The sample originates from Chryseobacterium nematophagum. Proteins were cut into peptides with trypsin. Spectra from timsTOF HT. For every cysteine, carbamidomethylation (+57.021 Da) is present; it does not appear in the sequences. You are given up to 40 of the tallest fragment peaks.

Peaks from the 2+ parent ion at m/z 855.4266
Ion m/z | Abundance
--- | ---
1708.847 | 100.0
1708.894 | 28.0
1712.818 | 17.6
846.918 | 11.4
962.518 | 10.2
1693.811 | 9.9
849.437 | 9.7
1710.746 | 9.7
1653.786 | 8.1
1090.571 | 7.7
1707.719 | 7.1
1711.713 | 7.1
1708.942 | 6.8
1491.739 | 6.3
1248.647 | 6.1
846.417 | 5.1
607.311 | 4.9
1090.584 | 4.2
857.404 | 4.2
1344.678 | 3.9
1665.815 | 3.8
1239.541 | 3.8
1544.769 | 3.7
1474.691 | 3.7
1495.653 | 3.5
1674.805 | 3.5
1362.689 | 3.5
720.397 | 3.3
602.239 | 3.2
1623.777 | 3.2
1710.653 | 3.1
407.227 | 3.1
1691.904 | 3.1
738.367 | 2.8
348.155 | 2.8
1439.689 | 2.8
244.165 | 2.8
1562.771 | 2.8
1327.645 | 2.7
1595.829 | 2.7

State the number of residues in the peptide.
The peptide has 15 residues.

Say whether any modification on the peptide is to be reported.
No modification to report.

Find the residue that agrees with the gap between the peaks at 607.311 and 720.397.
The gap amounts to 113.086; the matching residue is leucine or isoleucine (L/I) at residue mass 113.084.

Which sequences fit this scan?
  FAENGTQIELEAYPK	99%

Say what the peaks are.
y2 = 244.165 | y3 = 407.227 | y5 = 607.311 | y6 = 720.397 | y7 = 849.437 | y8 = 962.518 | y9 = 1090.584 | y11 = 1248.647 | y12 = 1362.689 | y13 = 1491.739 | y14 = 1562.771 | b3 = 348.155 | y12-H2O = 1344.678 | y13-NH3 = 1474.691 | y14-H2O = 1544.769 | precursor-H2O²⁺ = 846.417 | precursor-NH3²⁺ = 846.918

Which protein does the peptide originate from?
YaiO family outer membrane beta-barrel protein (yaiO, A0A3M7TK51), residues 223 to 237.

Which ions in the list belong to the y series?
y2, y3, y5, y6, y7, y8, y9, y11, y12, y13 and y14.

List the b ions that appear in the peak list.
b3.